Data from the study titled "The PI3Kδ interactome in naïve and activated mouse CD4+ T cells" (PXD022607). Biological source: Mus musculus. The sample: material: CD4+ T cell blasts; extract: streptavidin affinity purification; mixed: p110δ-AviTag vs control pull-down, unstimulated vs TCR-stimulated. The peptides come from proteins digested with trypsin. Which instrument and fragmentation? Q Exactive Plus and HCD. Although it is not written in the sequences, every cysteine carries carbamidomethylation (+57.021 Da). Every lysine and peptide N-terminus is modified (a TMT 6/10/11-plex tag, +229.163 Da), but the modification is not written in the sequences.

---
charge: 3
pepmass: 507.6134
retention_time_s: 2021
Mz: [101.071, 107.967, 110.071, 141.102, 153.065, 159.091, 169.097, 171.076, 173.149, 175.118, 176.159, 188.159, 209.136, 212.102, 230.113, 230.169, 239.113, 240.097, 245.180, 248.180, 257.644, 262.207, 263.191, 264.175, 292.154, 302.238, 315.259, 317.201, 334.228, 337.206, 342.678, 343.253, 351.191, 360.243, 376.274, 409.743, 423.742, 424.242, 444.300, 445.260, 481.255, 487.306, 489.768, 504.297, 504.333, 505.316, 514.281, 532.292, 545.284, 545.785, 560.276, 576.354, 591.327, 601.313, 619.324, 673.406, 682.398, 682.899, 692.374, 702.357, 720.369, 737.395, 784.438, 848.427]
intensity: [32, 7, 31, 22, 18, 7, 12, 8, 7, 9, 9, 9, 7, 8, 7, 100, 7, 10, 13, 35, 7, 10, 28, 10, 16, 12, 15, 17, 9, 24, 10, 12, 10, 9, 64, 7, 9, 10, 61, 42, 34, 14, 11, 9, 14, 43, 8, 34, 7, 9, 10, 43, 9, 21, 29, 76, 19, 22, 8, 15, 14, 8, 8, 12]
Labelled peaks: y1 +K at 376.274, y2 +E at 505.316, y3 +A at 576.354, y4 +P at 673.406, y4++ at 337.206, b1 +S at 317.201, b2 +Q at 445.260, b3 +S at 532.292, b4 +S at 619.324, b5 +T at 720.369, b6 +Q at 848.427, y2-H2O at 487.306, y5-NH3 at 784.438, b3-H2O at 514.281, b4-H2O at 601.313, b5-H2O at 702.357, a3 at 504.297, a4 at 591.327, a5 at 692.374, immonium Q at 101.071, intact tag at 230.169
Top hit: SQSSTQPAEK [secure, 99%]
Modifications: only the fixed ones
Mass error: -4.2 ppm
Bonds covered: 9 of 9
Protein match: Serine/threonine-protein phosphatase 1 regulatory subunit 10 (Ppp1r10, Q80W00)
Taxon: Mus musculus
Stretches of unproven order: none